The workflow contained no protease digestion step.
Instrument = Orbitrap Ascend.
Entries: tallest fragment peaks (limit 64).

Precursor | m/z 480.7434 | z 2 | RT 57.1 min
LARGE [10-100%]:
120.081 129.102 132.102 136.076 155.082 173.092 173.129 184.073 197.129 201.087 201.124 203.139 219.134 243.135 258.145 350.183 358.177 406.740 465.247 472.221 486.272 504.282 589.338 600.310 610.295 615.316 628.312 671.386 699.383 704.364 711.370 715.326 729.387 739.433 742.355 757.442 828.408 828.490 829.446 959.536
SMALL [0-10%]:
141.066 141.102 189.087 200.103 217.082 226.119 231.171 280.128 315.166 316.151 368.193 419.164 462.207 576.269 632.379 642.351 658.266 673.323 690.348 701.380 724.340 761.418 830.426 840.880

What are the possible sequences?
* QAAPPYNSL (0.99)

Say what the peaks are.
132.102 = y1 | 136.076 = imm Y | 200.103 = b2 | 201.124 = y2-H2O | 219.134 = y2 | 315.166 = y3-H2O | 316.151 = y3-NH3 | 350.183 = b4-H2O | 358.177 = internal PPY | 368.193 = b4 | 465.247 = b5 | 472.221 = internal PPYN | 576.269 = y5-NH3 | 600.310 = a6 | 610.295 = b6-H2O | 628.312 = b6 | 673.323 = y6-NH3 | 690.348 = y6 | 724.340 = b7-H2O | 742.355 = b7

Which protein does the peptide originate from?
Ataxin-7-like protein 1 (ATXN7L1, Q9ULK2), residues 690 to 698.